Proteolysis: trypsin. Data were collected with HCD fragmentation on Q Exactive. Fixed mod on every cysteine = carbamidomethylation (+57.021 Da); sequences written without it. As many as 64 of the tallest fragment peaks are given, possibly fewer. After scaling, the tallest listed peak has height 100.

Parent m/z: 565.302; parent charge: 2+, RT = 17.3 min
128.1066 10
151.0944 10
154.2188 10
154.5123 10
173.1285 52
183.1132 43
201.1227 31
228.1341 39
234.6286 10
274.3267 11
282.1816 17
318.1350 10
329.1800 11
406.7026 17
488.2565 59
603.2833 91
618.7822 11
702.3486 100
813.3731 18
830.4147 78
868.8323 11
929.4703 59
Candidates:
1) VTVQVDAQNR: 0.99
PTMs: none | Elemental formula: C46H80N16O17 | Calculated monoisotopic mass: 1128.5887 Da | Explained intensity: 87% | Backbone bonds with an ion: 5 of 9 | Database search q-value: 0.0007 | Neutral mass: 1128.589 Da
Annotation: 173.1285 is a(2); 183.1132 is b(2)-18; 201.1227 is b(2); 228.1341 is internal VQ; 282.1816 is b(3)-18; 329.1800 is internal TVQ; 406.7026 is y(7)-18^2; 488.2565 is y(4); 603.2833 is y(5); 702.3486 is y(6); 813.3731 is y(7)-17; 830.4147 is y(7); 929.4703 is y(8)